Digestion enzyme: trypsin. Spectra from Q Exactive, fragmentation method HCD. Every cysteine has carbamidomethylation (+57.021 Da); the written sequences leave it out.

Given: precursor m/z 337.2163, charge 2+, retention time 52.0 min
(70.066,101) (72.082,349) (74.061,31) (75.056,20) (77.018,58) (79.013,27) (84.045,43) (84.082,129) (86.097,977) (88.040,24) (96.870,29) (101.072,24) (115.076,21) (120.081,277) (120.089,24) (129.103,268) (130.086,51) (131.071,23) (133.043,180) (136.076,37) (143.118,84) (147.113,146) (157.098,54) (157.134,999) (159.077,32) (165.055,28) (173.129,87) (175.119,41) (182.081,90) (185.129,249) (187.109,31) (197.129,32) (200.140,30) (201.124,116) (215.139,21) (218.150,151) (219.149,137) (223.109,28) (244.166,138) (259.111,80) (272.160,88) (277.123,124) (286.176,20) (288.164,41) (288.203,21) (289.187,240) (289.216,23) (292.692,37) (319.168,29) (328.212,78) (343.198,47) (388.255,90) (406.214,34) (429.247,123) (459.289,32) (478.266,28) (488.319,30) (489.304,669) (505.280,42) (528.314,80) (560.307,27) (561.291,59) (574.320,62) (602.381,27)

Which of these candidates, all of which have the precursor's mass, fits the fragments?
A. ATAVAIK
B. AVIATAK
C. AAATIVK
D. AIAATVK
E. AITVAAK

E = AITVAAK. Count the b and y ions that match: 3 for A, 3 for B, 2 for C, 4 for D and 8 for E.

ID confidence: 0.99
Annotated peaks: 72.082: V immonium, 74.061: T immonium, 84.082: K-NH3 immonium, 86.097: L/I immonium, 129.103: y1-H2O, 130.086: y1-NH3, 147.113: y1, 157.134: a2, 185.129: b2, 197.129: internal-IT-H2O, 200.140: y2-H2O, 201.124: y2-NH3, 215.139: internal-IT, 218.150: y2, 272.160: y3-NH3, 286.176: b3, 289.187: y3, 292.692: y6-H2O++, 328.212: parent-H2O++, 343.198: internal-TVAA, 388.255: y4, 489.304: y5, 602.381: y6